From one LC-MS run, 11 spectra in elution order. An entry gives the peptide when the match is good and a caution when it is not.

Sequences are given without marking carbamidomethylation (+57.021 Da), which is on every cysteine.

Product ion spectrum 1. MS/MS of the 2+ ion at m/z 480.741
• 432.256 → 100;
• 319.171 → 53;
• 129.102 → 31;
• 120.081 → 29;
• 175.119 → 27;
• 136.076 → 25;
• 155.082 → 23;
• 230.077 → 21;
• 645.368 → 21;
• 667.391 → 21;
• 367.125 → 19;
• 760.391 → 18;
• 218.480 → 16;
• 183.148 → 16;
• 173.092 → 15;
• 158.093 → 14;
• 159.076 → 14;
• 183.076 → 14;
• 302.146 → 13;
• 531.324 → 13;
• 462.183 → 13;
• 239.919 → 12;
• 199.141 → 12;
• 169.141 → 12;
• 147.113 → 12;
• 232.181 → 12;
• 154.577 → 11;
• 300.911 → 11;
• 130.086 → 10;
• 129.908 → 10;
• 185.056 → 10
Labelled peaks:
158.093  y1-NH3
173.092  a2
175.119  y1
183.076  b2-H2O
230.077  int(DN)
302.146  y3-NH3
319.171  y3
432.256  y4
531.324  y5
645.368  y6
760.391  y7
Sequence: EADNVISGR, near certain, 99%
Calculated mass: 959.4672 Da; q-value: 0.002

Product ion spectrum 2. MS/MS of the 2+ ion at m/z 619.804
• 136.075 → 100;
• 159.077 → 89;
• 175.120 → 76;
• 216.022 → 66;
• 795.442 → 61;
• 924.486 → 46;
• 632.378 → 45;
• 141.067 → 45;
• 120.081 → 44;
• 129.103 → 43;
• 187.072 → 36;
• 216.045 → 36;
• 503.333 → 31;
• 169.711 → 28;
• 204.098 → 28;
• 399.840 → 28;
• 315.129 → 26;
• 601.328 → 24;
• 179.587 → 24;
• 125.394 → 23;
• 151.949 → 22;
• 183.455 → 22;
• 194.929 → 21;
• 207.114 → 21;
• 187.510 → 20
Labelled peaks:
129.103  y1-H2O
136.075  imm(Y)
159.077  a2
187.072  b2
315.129  b3
503.333  y4
632.378  y5
795.442  y6
924.486  y7
Sequence: DAQEYESLRK, very likely, 95%
Calculated mass: 1237.5939 Da; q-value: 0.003

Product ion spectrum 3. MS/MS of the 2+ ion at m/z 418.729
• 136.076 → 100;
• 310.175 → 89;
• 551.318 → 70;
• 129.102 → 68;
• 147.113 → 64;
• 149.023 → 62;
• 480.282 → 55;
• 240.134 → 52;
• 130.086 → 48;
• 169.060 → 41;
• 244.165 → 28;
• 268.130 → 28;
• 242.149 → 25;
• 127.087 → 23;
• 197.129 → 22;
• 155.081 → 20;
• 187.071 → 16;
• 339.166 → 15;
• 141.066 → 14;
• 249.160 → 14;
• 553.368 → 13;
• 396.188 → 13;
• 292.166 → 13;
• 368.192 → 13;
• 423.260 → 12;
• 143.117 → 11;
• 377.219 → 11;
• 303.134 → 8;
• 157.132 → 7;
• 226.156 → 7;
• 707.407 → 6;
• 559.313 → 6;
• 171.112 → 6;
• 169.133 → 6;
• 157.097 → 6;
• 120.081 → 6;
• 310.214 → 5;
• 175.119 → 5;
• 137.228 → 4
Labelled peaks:
129.102  y1-H2O
130.086  y1-NH3
136.076  imm(Y)
143.117  int(VA-CO)
147.113  y1
157.097  int(GV)
169.060  b2-H2O
171.112  int(VA)
187.071  b2
242.149  int(AGL)
268.130  b3-H2O
292.166  y2-H2O
310.175  y2
339.166  b4-H2O
396.188  b5-H2O
423.260  y3
480.282  y4
551.318  y5
707.407  y7
Sequence: EGVAGLYK, near certain, 99%
Calculated mass: 835.4440 Da; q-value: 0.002

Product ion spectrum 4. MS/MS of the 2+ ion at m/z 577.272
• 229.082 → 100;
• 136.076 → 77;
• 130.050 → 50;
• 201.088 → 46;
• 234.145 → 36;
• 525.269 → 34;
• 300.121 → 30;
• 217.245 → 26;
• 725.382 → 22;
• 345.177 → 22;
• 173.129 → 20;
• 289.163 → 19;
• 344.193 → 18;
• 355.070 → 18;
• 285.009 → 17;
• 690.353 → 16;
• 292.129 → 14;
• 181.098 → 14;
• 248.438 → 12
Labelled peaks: none
Sequence: unknown

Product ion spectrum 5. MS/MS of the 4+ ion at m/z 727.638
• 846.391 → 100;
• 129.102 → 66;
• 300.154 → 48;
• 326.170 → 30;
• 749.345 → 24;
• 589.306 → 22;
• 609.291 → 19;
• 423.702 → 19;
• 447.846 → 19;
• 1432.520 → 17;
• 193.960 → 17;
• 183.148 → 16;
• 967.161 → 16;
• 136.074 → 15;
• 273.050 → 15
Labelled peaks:
129.102  y1-H2O
300.154  b3
326.170  int(PID)
423.702  y7²⁺
589.306  y5
749.345  y6
846.391  y7
Sequence: GEIIKPTLLDDAGKPIDVSVPCAQGWK, toss-up, 60%

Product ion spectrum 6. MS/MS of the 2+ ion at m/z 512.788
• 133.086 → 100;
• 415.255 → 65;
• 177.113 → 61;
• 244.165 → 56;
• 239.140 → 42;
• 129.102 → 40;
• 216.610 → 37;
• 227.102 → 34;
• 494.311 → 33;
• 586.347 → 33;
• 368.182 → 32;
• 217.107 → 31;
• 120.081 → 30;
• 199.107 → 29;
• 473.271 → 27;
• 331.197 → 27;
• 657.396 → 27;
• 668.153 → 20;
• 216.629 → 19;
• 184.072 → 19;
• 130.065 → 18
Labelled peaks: none
Sequence: unassigned

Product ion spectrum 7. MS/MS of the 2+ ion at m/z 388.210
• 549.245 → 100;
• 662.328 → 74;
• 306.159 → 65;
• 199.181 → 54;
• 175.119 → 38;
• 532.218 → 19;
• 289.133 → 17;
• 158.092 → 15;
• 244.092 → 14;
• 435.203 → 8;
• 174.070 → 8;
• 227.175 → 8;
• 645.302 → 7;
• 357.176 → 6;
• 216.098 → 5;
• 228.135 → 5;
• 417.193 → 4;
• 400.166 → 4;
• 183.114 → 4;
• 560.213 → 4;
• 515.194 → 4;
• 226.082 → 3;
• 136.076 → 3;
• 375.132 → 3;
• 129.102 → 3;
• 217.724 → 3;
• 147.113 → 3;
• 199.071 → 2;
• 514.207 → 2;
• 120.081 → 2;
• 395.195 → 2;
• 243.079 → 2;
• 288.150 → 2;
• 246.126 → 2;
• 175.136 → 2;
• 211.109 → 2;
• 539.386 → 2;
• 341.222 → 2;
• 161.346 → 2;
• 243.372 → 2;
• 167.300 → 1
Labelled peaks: none
Sequence: no peptide assigned

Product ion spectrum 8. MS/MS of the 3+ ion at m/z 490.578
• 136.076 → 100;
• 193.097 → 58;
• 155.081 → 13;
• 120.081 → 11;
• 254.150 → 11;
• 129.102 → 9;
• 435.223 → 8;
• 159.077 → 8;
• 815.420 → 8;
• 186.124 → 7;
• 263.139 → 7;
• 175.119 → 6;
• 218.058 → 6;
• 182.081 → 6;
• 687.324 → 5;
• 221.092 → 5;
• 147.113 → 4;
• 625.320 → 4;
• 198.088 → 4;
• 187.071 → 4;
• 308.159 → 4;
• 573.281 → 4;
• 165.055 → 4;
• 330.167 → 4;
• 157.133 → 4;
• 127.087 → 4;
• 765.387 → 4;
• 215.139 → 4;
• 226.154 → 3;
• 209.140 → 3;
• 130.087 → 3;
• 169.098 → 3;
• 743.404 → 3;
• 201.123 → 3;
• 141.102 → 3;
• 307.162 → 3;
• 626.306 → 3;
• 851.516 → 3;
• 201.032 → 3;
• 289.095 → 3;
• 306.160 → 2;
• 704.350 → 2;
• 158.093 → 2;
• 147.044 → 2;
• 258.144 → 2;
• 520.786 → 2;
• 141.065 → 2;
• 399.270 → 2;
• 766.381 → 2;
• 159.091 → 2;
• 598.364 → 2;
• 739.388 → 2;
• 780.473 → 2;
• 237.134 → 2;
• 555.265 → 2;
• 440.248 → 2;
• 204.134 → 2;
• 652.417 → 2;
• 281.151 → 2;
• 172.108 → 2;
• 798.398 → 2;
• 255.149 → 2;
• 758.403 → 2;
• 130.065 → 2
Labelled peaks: none
Sequence: not identified

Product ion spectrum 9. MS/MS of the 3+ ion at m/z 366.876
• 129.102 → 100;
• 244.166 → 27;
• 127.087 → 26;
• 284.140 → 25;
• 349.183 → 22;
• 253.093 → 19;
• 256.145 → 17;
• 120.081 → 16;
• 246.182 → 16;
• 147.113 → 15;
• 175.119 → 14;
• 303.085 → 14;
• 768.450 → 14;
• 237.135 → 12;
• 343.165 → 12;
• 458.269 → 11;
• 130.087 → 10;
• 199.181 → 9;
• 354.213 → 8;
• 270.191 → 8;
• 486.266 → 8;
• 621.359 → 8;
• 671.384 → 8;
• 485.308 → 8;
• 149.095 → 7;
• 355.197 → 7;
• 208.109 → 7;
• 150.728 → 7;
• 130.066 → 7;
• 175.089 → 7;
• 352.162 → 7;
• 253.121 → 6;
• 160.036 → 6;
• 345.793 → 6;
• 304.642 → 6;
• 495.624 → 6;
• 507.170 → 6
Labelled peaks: none
Sequence: unidentified

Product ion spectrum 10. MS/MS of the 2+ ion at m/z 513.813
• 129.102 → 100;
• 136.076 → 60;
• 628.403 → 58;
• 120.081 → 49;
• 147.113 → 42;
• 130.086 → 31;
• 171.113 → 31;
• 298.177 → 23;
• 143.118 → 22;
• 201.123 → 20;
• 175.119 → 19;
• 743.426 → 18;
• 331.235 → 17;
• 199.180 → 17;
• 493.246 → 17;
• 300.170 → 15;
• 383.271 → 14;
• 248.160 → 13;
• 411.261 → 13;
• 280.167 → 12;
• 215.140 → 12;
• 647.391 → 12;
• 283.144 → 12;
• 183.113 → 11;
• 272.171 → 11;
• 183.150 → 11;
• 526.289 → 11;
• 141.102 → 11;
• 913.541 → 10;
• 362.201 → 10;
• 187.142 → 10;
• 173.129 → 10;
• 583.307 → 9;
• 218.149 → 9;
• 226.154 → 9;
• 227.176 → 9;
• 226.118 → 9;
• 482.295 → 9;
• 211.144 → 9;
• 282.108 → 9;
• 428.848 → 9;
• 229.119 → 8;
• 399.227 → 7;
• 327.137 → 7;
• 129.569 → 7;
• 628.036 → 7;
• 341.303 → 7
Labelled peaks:
129.102  y1-H2O
130.086  y1-NH3
143.118  a2
147.113  y1
171.113  b2
201.123  y2-NH3
218.149  y2
280.167  int(PSL-H2O)
298.177  int(PSL)
331.235  y3
399.227  b4
411.261  int(PSLL)
482.295  int(PSLLA)
583.307  b6
628.403  y6
743.426  y7
913.541  y9
Sequence: IGLDPSLLAK, near certain, 99%
Calculated mass: 1025.6121 Da; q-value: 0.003

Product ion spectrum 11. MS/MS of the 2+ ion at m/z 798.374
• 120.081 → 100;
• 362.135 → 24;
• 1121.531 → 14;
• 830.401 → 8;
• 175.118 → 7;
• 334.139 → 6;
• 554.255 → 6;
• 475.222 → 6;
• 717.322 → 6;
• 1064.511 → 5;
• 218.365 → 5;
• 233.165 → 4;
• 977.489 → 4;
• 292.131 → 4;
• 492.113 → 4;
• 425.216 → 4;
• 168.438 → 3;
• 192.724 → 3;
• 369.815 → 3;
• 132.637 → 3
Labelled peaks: none
Sequence: not identified

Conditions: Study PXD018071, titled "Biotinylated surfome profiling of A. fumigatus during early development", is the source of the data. The sample analysed here came from Aspergillus fumigatus CEA10. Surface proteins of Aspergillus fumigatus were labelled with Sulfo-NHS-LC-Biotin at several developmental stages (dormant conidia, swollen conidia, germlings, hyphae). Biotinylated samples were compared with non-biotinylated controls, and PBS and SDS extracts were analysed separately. The sample: strain: CEA10; extract: SDS buffer extract. Digestion: trypsin. Spectra from Q Exactive HF.